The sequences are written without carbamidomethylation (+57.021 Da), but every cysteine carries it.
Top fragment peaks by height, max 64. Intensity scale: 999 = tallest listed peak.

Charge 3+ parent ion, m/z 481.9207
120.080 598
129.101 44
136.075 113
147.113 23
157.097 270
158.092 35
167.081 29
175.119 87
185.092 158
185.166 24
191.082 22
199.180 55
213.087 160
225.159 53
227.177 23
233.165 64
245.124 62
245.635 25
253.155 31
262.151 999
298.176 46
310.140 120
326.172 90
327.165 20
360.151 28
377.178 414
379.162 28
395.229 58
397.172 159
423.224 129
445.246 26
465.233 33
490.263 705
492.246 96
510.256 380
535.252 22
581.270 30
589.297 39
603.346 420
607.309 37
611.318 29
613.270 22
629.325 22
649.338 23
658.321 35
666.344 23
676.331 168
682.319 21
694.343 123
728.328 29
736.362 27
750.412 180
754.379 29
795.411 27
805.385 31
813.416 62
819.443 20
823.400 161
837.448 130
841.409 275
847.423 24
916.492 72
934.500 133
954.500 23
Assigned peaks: y1 = 175.119; y2 = 262.151; y3 = 377.178; y4 = 490.263; y4^2 = 245.635; y5 = 603.346; y6 = 750.412; y7 = 837.448; y8 = 934.500; b2 = 185.092; b4 = 397.172; b5 = 510.256; b6 = 607.309; b7 = 694.343; b8 = 841.409; b9 = 954.500; y1-17 = 158.092; y2-17 = 245.124; y3-17 = 360.151; y7-18 = 819.443; y8-18 = 916.492; b2-18 = 167.081; b4-18 = 379.162; b5-18 = 492.246; b6-18 = 589.297; b7-18 = 676.331; b8-18 = 823.400; a2 = 157.097; a7 = 666.344; a8 = 813.416; int. LL-28 = 199.180; int. PD = 213.087; int. LL = 227.177; int. LPS = 298.176; int. PPD = 310.140; int. PDL = 326.172; int. PPDL = 423.224; int. LPSF = 445.246; immonium F = 120.080
What it could be:
  SPPDLPSFLLDSR, probability 99%
Modified residues: none | Calculated mass: 1442.7405 Da | Matched intensity: 89% | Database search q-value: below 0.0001 | Protein: ATP-dependent Clp protease proteolytic subunit (KIW84_065795, A0A9D5AAQ2) | Protein positions: 148-160 | Protein's organism: Pisum sativum | Order not shown by the fragments: S1-P2, P3-D4

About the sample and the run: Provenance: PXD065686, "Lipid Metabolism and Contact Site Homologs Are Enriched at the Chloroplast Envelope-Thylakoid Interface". The sample is from Lathyrus oleraceus. Experimental condition: material: chloroplast membrane fraction; extract: sucrose gradient membrane fraction, in-gel tryptic digest. Digestion protease: trypsin. Mass spectrometer: Orbitrap Eclipse.